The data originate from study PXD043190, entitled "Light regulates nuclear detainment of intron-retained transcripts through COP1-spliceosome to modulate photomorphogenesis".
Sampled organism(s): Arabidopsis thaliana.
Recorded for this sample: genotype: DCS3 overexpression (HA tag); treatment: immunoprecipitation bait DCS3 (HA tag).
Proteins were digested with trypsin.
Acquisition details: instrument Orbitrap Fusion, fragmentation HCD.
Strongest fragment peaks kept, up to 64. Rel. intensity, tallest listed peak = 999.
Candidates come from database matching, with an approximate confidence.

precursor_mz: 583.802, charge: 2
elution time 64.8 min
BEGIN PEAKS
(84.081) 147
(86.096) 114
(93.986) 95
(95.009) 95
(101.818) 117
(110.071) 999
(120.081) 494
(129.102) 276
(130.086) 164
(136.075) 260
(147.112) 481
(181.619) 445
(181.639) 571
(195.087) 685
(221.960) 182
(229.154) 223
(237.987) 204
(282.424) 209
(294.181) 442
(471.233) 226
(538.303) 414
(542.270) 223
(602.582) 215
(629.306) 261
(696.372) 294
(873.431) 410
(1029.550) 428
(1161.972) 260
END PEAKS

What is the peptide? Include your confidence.
HGYLASPFFK (prob. 0.99)

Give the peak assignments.
K-NH3 immonium (84.081), L/I immonium (86.096), H immonium (110.071), F immonium (120.081), y1-H2O (129.102), y1-NH3 (130.086), Y immonium (136.075), y1 (147.112), b2 (195.087), y2 (294.181), b4 (471.233), y4 (538.303), b5 (542.270), b6 (629.306), y6 (696.372), b8 (873.431), y9 (1029.550)

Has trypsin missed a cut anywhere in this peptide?
None present.